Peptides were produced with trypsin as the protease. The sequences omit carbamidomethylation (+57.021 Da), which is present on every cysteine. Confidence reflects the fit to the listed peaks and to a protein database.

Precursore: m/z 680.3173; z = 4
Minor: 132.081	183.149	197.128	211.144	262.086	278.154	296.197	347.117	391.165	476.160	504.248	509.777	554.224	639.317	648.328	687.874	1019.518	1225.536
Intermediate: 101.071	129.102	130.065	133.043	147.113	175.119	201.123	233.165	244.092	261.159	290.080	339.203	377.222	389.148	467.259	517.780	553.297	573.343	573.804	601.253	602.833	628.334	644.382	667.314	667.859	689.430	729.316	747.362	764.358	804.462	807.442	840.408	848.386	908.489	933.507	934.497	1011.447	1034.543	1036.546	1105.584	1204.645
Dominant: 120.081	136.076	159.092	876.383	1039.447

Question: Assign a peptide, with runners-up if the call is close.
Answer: AEREDAGFYWCEVATEDSSVLKR [secure]

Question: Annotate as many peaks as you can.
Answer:
* 175.12 = y(1)
* 689.43 = y(6)
* 804.46 = y(7)
* 933.51 = y(8)
* 467.26 = y(8)++
* 1034.54 = y(9)
* 517.78 = y(9)++
* 1105.58 = y(10)
* 553.30 = y(10)++
* 1204.65 = y(11)
* 602.83 = y(11)++
* 747.36 = y(13)++
* 840.41 = y(14)++
* 601.25 = b(5)
* 729.32 = b(7)
* 876.38 = b(8)
* 1039.45 = b(9)
* 1225.54 = b(10)
* 848.39 = a(8)
* 1011.45 = a(9)
* 244.09 = internal-DAG
* 262.09 = internal-CE-CO
* 290.08 = internal-CE
* 347.12 = internal-WC
* 389.15 = internal-CEV
* 476.16 = internal-WCE
* 120.08 = Imm-F
* 133.04 = Imm-C(cam)
* 136.08 = Imm-Y
* 159.09 = Imm-W

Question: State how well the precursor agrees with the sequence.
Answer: The m/z calculates to 680.3171, so the error is +0.3 ppm.

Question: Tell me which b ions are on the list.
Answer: b5, b7, b8, b9 and b10.

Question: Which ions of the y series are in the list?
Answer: y1, y6, y7, y8, y9, y10, y11, y13 and y14.

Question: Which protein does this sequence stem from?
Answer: High affinity immunoglobulin gamma Fc receptor I (Fcgr1, P26151), residues 259 to 281.